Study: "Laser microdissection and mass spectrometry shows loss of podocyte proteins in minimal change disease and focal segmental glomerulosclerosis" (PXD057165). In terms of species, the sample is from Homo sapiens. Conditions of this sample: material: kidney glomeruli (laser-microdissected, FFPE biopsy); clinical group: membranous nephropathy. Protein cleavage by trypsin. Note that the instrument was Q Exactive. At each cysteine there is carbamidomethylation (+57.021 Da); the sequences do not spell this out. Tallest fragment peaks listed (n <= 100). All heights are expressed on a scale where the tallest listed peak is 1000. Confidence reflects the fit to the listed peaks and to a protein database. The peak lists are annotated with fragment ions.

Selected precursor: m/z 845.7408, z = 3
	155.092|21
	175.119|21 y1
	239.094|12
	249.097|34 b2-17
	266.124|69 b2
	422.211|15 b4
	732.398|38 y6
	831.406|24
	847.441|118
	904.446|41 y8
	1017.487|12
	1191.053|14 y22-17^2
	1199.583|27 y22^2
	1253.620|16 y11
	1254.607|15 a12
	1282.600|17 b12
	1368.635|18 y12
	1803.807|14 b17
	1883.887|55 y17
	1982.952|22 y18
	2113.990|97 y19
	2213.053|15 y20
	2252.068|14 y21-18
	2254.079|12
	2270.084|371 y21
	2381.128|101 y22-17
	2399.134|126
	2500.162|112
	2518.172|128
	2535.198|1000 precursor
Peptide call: HQGVMVGMGQK[Methyl]DSYVGDEAQSK[Methyl]R
Posterior probability: 0.70
Other contenders: HQGVMVGMGQK[Methyl]DSYVGDE[Methyl]AQSKR (confidence 0.15)
Precursor neutral mass: 2534.201 Da